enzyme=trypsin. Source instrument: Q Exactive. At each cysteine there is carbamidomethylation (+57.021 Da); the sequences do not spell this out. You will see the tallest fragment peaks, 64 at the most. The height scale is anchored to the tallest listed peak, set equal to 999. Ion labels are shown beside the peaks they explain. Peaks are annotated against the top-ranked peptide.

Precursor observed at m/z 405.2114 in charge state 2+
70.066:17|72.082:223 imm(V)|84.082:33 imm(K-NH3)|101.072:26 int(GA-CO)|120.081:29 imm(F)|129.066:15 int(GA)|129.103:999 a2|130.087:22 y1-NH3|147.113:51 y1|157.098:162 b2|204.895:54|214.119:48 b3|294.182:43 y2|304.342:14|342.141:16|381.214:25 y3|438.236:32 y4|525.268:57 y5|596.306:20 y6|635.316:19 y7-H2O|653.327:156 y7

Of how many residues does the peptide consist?
A total of 9 residues.

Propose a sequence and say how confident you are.
1) GVGASGSFK (confidence 0.99)

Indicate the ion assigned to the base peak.
Ion: a2. m/z: 129.103. Corresponds to the first 2 residues (GV), charge 1+, minus CO.

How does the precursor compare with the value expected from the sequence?
Compared with the calculated m/z (405.2112), the error amounts to +0.4 ppm.

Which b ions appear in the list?
b2 and b3.

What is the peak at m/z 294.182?
Ion y2 is the peak at m/z 294.182: the last 2 residues (FK), charge 1+.